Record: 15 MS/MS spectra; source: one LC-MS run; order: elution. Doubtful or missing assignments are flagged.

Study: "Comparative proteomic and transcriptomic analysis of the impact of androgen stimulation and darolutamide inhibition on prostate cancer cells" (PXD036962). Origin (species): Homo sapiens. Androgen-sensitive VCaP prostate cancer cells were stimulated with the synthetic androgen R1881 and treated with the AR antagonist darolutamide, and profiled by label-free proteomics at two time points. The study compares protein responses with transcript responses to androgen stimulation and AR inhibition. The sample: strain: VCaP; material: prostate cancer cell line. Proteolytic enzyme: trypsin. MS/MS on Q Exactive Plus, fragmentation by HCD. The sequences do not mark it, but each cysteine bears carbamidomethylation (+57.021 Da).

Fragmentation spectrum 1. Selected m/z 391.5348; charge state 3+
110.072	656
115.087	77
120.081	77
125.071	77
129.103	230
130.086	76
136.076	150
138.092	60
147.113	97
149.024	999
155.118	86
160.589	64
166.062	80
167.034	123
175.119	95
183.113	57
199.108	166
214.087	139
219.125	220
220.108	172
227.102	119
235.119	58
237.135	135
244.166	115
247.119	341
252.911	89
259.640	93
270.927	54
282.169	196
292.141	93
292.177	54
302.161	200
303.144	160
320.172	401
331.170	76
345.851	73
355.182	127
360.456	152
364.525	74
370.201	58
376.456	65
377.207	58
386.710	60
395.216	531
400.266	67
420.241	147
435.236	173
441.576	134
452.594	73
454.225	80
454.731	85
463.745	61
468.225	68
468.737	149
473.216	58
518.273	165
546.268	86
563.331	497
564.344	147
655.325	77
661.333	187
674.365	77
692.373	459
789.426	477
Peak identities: y1 +K 147.113, y2 +P 244.166, y3 +R 400.266, y4 +Y 563.331, y4(2+) 282.169, y5 +E 692.373, y6 +P 789.426, y6(2+) 395.216, y7(2+) +H 463.745, y1-18 129.103, y1-17 130.086, y5-18 674.365, b2-64 183.113, b3-64 320.172, b5-64 546.268, prec-64(3+) 370.201, imm H 110.072, imm Y 136.076
Best candidate: M[Oxidation]VHPEYRPK
Probability: 99%

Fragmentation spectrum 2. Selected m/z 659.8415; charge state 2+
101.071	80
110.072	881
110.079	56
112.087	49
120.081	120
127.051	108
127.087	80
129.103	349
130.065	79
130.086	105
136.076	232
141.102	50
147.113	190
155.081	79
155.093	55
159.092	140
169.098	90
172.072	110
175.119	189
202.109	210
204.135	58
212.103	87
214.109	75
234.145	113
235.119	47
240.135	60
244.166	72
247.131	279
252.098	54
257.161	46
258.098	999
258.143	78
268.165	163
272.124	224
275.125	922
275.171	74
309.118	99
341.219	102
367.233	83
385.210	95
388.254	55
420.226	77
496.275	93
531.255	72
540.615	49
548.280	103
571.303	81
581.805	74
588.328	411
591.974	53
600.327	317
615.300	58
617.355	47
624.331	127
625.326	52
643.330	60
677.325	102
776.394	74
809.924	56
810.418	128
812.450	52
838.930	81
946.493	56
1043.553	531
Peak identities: y1 +K 147.113, y2 +S 234.145, y3 +W 420.226, y4 +Q 548.280, y5 +E 677.325, y6 +V 776.394, y8 +AV 946.493, y9 +P 1043.553, b2 +HH 275.125, y1-18 129.103, y1-17 130.086, y4-17 531.255, y10-18(2+) 581.805, a2 247.131, int. PAV 268.165, int. PAVV 367.233, int. PAVVE 496.275, int. PAVVEQ 624.331, imm Q 101.071, imm H 110.072, imm W 159.092
Best candidate: HHPAVVEQWSK selected as M+1
Probability: 99%

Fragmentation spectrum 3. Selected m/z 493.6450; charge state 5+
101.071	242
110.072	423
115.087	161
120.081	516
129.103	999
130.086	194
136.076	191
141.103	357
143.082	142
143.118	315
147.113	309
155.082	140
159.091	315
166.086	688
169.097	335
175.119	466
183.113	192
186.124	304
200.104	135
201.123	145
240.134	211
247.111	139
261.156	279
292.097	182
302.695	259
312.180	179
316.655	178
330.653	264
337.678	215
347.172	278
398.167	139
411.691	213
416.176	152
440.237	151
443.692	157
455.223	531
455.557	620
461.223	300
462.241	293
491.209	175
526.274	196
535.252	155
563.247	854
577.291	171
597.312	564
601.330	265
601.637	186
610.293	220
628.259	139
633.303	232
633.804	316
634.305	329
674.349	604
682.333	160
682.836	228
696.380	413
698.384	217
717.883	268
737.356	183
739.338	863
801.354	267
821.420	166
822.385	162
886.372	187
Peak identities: y1 +K 147.113, y7 801.354, y11(2+) 633.303, y12(2+) +V 682.836, y12(3+) 455.557, y17(3+) 601.637, b4 416.176, b5 +F 563.247, b6(2+) +P 330.653, y1-18 129.103, y1-17 130.086, y7-64 737.356, b4-18 398.167, b7-18 739.338, a5 535.252, int. PAA 240.134, imm Q 101.071, imm H 110.072, imm F 120.081, y11(2+) M+1 633.804, y11(2+) M+2 634.305
Best candidate: GDKDFPPAAAQVAHQKPHASM[Oxidation]DK selected as M+2
Probability: 85%
Other possibilities: something unlisted (15%)

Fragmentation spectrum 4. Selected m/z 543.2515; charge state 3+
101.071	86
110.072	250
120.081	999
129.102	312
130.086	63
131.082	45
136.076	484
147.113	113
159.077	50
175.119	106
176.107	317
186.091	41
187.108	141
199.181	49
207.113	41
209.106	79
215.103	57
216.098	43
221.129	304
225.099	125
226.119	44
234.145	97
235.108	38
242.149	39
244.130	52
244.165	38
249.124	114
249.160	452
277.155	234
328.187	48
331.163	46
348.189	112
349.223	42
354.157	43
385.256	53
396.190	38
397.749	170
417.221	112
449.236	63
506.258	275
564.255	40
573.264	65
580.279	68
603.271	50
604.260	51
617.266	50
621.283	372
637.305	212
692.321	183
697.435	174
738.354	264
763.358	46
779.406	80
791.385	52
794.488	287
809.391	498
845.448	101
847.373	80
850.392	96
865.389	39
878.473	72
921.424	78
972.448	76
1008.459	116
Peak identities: y1 +K 147.113, y2 +S 234.145, y3 +N 348.189, y4 +T 449.236, y5 +G 506.258, y6 +N[Deamidated] 621.283, y7 +A 692.321, y8 +A 763.358, y9 +S 850.392, y10 +A 921.424, y11 +S 1008.459, y12(2+) +H 573.264, b2 +FT 249.124, b3 +F 396.190, b6(2+) +SHS 354.157, b8 +AS 865.389, y1-18 129.102, y1-17 130.086, y3-17 331.163, y6-18 603.271, y6-17 604.260, y12-18(2+) 564.255, b8-18 847.373, a2 221.129, int. SA-28 131.082, int. SA 159.077, int. FS-28 207.113, int. TN 216.098, int. SH 225.099, int. FS 235.108, imm H 110.072, imm F 120.081
Best candidate: FTFSHSASAAN[Deamidated]GTNSK
Probability: 99%

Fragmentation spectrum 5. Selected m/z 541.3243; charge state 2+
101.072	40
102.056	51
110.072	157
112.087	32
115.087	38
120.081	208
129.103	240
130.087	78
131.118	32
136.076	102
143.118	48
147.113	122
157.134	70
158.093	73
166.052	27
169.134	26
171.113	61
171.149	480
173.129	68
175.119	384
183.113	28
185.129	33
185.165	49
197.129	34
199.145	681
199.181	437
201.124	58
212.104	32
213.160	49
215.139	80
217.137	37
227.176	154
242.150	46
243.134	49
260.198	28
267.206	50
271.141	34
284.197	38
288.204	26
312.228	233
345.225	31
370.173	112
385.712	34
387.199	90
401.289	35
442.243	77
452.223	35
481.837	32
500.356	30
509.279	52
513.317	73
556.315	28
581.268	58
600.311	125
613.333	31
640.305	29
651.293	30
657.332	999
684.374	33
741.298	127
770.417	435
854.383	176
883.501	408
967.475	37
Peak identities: y1 +R 175.119, y3 +PD 387.199, y5 +GK[Formyl] 600.311, y6 +G 657.332, y7 +I 770.417, y7(2+) 385.712, y8 +L 883.501, b2 +VV 199.145, b3 +L 312.228, y1-17 158.093, y3-17 370.173, y6-17 640.305, a2 171.149, int. IG-28 143.118, int. IG 171.113, int. VL-28 185.165, int. LI-28 199.181, int. VL 213.160, int. LI 227.176, int. GGK[Formyl] 271.141, int. LIG 284.197, imm R-17 112.087
Best candidate: VVLIGGK[Formyl]PDR
Probability: 90%

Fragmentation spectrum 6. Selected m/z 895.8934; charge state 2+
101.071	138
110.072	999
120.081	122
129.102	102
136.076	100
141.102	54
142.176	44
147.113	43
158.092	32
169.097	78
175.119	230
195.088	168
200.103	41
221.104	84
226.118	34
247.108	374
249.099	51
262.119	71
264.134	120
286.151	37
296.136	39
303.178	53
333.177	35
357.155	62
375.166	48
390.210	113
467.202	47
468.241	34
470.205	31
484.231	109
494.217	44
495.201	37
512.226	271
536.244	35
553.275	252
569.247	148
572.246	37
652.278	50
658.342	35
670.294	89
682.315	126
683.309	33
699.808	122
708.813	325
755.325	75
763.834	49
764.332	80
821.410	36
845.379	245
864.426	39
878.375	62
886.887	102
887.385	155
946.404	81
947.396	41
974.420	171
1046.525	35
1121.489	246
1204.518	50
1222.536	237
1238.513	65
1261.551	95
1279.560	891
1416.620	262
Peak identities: y1 +R 175.119, y2 +Q 303.178, y3 +S 390.210, y4 +Y 553.275, y5 +E 682.315, y6 +Y 845.379, y7 +E 974.420, y8 +F 1121.489, y9 +T 1222.536, y10 +G 1279.560, y11 +H 1416.620, y11(2+) 708.813, b2 +[Formyl]-FA 247.108, b3 +Q 375.166, b4 +H 512.226, b5 +G 569.247, b6 +T 670.294, b8 +FE 946.404, b10 +YE 1238.513, y1-17 158.092, y2-17 286.151, y4-17 536.244, y9-18 1204.518, y10-18 1261.551, y11-18(2+) 699.808, y12-18(2+) 763.834, y12-17(2+) 764.332, b3-18 357.155, b4-18 494.217, b4-17 495.201, b6-18 652.278, a4 484.231, prec-18(2+) 886.887, prec-17(2+) 887.385, int. HG 195.088, int. AQ 200.103, int. HGT 296.136, imm Q 101.071, imm H 110.072, imm F 120.081, imm Y 136.076
Best candidate: [Formyl]-FAQHGTFEYEYSQR
Probability: 85%
Other possibilities: something unlisted (15%)

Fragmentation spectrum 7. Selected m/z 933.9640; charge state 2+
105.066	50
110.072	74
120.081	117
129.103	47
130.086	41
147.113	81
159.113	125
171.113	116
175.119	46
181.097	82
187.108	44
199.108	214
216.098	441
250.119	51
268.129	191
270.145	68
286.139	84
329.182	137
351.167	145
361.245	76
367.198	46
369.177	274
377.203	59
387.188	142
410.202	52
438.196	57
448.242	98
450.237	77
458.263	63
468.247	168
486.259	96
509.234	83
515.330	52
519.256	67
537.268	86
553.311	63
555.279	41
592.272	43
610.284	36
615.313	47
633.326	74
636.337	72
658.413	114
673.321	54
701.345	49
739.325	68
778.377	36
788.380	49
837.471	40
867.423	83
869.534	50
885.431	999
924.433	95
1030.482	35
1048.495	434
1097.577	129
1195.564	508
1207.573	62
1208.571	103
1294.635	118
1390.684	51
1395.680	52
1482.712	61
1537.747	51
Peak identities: none made
Best candidate: not identified

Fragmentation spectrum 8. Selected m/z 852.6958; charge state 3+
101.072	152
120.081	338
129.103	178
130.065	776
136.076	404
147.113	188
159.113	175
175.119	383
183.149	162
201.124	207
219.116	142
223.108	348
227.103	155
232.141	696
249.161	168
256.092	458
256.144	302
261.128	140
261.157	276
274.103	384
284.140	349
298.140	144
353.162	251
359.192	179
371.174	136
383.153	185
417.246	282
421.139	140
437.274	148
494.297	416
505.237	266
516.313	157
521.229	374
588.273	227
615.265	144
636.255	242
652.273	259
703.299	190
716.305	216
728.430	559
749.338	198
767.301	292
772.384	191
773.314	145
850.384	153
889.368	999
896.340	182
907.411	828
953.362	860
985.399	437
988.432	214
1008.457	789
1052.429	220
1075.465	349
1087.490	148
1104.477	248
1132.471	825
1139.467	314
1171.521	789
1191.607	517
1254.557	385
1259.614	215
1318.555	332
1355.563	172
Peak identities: y1 +R 175.119, y2 +G 232.141, y5 +SAD 505.237, y6 +M[Oxidation] 652.273, y7 +D 767.301, y8 +E 896.340, y9 +G 953.362, y10 +V 1052.429, y11 +S 1139.467, b6 716.305, b7 +G 773.314, b9 +PD 985.399, b10 +F 1132.471, b11(2+) +P 615.265, y6-64 588.273, y9-64 889.368, y10-64 988.432, y11-64 1075.465, y13-17(2+) 703.299, a2 223.108, a10 1104.477, int. SAD-18 256.092, int. SAD 274.103, int. PWS-18 353.162, int. PWS 371.174, int. DM[Oxidation]SA 421.139, imm Q 101.072, imm F 120.081, imm Y 136.076
Best candidate: SYQAEHGPDFPWSVGEDM[Oxidation]SADGR selected as M+2
Probability: 99%

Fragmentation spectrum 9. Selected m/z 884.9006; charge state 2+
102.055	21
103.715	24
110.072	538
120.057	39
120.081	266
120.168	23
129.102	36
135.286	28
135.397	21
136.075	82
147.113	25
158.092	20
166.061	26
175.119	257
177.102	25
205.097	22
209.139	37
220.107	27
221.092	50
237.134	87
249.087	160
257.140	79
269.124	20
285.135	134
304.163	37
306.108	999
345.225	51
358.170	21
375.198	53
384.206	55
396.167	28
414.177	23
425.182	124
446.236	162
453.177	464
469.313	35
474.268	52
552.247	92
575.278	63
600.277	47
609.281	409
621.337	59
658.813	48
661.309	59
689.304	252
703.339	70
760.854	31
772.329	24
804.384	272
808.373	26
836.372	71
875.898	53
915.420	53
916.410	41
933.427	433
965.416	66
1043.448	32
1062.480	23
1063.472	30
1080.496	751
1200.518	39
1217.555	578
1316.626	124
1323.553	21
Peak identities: y1 +R 175.119, y2 +E 304.163, y3 +A 375.198, y4 +A 446.236, y5 +E 575.278, y6 +Q 703.339, y7 +T 804.384, y8 +E 933.427, y9 +F 1080.496, y10 +H 1217.555, y10(2+) 609.281, y11 +V 1316.626, y11(2+) 658.813, y13(2+) +GF 760.854, b2 +[Formyl]-GY 249.087, b3 +G 306.108, b4 +F 453.177, b5 +V 552.247, b6 +H 689.304, b7 +F 836.372, b8 +E 965.416, b11 +TQE 1323.553, y1-17 158.092, y3-17 358.170, y8-18 915.420, y9-18 1062.480, y9-17 1063.472, y10-17 1200.518, y10-18(2+) 600.277, a2 221.092, a4 425.182, a6 661.309, a7 808.373, prec-18(2+) 875.898, int. GF-28 177.102, int. GF 205.097, int. VH-28 209.139, int. VH 237.134, int. HF-28 257.140, int. HF 285.135, int. FVH 384.206, int. HFE-18 396.167, int. HFE 414.177, imm E 102.055, imm H 110.072, imm F 120.081, imm Y 136.075
Best candidate: [Formyl]-GYGFVHFETQEAAER
Probability: 90%

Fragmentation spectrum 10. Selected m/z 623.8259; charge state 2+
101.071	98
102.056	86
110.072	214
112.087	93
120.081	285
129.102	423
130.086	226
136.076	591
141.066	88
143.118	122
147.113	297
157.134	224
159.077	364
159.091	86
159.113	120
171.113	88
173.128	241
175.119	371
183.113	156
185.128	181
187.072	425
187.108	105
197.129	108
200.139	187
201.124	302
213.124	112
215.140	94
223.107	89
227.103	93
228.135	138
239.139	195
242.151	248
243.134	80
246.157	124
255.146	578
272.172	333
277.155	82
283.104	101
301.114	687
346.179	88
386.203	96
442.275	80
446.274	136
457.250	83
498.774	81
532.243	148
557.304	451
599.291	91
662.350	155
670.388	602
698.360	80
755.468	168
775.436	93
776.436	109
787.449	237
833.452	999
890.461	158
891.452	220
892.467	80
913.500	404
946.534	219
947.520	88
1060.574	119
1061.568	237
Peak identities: y1 +R 175.119, y2 +P 272.172, y4 +GL 442.275, y5 +S[Formyl] 557.304, y6 +I 670.388, y7 +Y 833.452, y8 +L 946.534, y9 +N 1060.574, b2 +DA 187.072, b3 +N 301.114, y2-17 255.146, b3-18 283.104, a2 159.077, int. GL-28 143.118, int. GL 171.113, int. NL-28 200.139, int. NL 228.135, int. LY 277.155, imm R-17 112.087, imm Y 136.076
Best candidate: DANLYIS[Formyl]GLPR
Probability: 90%

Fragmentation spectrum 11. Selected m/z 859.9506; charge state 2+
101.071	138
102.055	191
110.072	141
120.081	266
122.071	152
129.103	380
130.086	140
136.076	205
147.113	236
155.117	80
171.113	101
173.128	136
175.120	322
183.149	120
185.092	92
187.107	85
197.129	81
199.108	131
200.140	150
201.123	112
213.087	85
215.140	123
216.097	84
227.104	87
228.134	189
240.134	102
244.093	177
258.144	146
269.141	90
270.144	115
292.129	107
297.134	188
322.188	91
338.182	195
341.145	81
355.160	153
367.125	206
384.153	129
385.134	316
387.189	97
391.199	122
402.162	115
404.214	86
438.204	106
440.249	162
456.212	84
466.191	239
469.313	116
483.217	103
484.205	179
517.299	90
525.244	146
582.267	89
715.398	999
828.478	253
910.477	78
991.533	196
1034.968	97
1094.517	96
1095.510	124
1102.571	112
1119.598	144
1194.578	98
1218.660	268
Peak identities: y1 +K 147.113, y3 +QE 404.214, y4 +L 517.299, y6 +PT 715.398, y7 +L 828.478, y8 +Y 991.533, y9 +Q 1119.598, y10 +V 1218.660, b2 +QN[Deamidated] 244.093, b4 +GT 402.162, y1-18 129.103, y1-17 130.086, y2-18 258.144, y3-17 387.189, y9-17 1102.571, b4-18 384.153, b4-17 385.134, b5-18 483.217, b5-17 484.205, a1 101.071, a2 216.097, int. PT-28 171.113, int. TV-28 173.128, int. TL-18 197.129, int. PT 199.108, int. VQ-28 200.140, int. TV 201.123, int. TL 215.140, int. VQ 228.134, int. QY 292.129, int. VQY 391.199, int. PTLQ 440.249, imm E 102.055, imm Y 136.076
Best candidate: QN[Deamidated]GTVVQYLPTLQEK
Probability: 99%

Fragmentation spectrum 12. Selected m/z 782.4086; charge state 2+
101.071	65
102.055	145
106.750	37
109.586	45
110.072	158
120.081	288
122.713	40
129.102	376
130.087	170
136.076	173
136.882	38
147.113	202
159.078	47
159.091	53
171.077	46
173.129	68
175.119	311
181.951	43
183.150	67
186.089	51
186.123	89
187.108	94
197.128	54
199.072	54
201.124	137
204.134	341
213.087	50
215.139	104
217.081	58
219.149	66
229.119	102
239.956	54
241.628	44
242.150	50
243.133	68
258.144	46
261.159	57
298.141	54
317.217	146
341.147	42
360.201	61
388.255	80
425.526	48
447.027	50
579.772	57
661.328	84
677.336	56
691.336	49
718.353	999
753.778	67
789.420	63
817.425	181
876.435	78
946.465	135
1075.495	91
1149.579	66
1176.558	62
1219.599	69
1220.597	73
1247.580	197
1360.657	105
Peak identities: y1 +K 147.113, y2 +G 204.134, y3 +I 317.217, y4 +A 388.255, b5 661.328, b6 +G 718.353, b7 +V 817.425, b8 +E 946.465, b9 +E 1075.495, b10 +T 1176.558, b11 +A 1247.580, b12 +I 1360.657, y1-18 129.102, y1-17 130.087, y2-18 186.123, y2-17 187.108, b10-18(2+) 579.772, a7 789.420, a11 1219.599, int. TD-18 199.072, int. DI-28 201.124, int. TD 217.081, int. DI 229.119, int. AIG 242.150, int. IF 261.159, imm E 102.055, imm F 120.081, a11 M+1 1220.597
Best candidate: [Formyl]-RTDIFGVEETAIGK
Probability: 50%
Other possibilities: RT[Formyl]DIFGVEETAIGK (15%); something unlisted (35%)
Same sequence; the site is what is uncertain.

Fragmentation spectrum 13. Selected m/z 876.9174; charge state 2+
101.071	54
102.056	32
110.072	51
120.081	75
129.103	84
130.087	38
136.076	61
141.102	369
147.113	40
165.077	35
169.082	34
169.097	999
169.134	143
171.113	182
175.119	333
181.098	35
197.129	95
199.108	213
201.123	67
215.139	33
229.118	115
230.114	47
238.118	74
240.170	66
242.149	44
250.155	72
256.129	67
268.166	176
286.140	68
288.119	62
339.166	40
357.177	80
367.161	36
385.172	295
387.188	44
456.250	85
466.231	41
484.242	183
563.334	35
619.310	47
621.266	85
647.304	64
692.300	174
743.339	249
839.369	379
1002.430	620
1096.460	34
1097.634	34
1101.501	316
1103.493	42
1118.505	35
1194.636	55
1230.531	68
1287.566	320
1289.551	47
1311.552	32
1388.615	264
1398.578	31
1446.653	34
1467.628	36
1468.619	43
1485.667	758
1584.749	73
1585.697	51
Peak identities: y1 +R 175.119, y5 621.266, y6 +A 692.300, y7 +F 839.369, y8 +Y 1002.430, y9 +V 1101.501, y11 +GE 1287.566, y12 +T 1388.615, y13 +P 1485.667, y13(2+) 743.339, b2 +AP 169.097, b3 +V 268.166, b3-18 250.155, a2 141.102, a3 240.170, int. PV-28 169.134, int. PT-28 171.113, int. PT-18 181.098, int. PV 197.129, int. PT 199.108, int. EV-28 201.123, int. EV 229.118, int. PTG-18 238.118, int. PTG 256.129, int. GEV 286.140, int. TGE 288.119, int. PTGE 385.172, int. TGEV 387.188, int. PTGEV 484.242, int. PTGEVY 647.304, imm E 102.056, imm F 120.081, imm Y 136.076
Best candidate: APVPTGEVYFAD[Dehydrated]SFDR
Probability: 40%
Other possibilities: APVPTGEVYFADSFD[Dehydrated]R (40%); APVPTGEVYFADS[Dehydrated]FDR (5%)
Same sequence; the site is what is uncertain.

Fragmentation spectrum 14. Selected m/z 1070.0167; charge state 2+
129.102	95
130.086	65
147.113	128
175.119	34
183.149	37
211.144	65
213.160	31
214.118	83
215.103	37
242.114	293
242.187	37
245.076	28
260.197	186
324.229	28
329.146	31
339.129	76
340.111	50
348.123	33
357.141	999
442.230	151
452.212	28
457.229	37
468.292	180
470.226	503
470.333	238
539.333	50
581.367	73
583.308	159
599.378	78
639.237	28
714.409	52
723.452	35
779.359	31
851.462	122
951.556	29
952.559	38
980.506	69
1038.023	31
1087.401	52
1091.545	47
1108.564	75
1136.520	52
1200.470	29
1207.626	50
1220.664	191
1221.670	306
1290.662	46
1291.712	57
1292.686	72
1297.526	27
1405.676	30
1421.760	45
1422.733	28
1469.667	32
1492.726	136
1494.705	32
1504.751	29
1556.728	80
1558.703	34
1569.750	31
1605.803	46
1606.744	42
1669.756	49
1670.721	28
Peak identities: y1 +K 147.113, y2 +L 260.197, y4 +PI 470.333, y5 +E 599.378, y6 +D 714.409, y7 +H 851.462, y8 +E 980.506, y9 +Q 1108.564, y10 +V 1207.626, y13 +SDM[Oxidation] 1556.728, b2 +[Formyl]-NV 242.114, b3 +D 357.141, b4 +L 470.226, b5 +L 583.308, y1-18 129.102, y1-17 130.086, y2-18 242.187, y5-18 581.367, y9-17 1091.545, y11-64 1290.662, y13-64 1492.726, y14-64 1605.803, b3-18 339.129, b3-17 340.111, b4-18 452.212, a2 214.118, a3 329.146, a4 442.230, prec-64(2+) 1038.023, int. PI-28 183.149, int. PI 211.144, int. VD 215.103, int. DE 245.076, int. PIL 324.229
Best candidate: [Formyl]-NVDLLSDM[Oxidation]VQEHDEPILK
Probability: 90%

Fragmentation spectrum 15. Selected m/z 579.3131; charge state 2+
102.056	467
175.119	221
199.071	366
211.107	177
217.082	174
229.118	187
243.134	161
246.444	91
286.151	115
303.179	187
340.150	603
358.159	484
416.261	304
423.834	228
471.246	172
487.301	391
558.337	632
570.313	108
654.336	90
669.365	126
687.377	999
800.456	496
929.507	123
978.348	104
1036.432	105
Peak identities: y1 +R 175.119, y2 +Q 303.179, y3 +L 416.261, y4 +A 487.301, y5 +A 558.337, y6 +E 687.377, y7 +L 800.456, y8 +E 929.507, b2 +[Formyl]-LS 229.118, b3 +E 358.159, b4 +L 471.246, y2-17 286.151, y6-18 669.365, b2-18 211.107, b3-18 340.150, prec-18(2+) 570.313, int. SE-18 199.071, int. SE 217.082, int. EL 243.134, imm E 102.056
Best candidate: [Formyl]-LSELEAALQR
Probability: 90%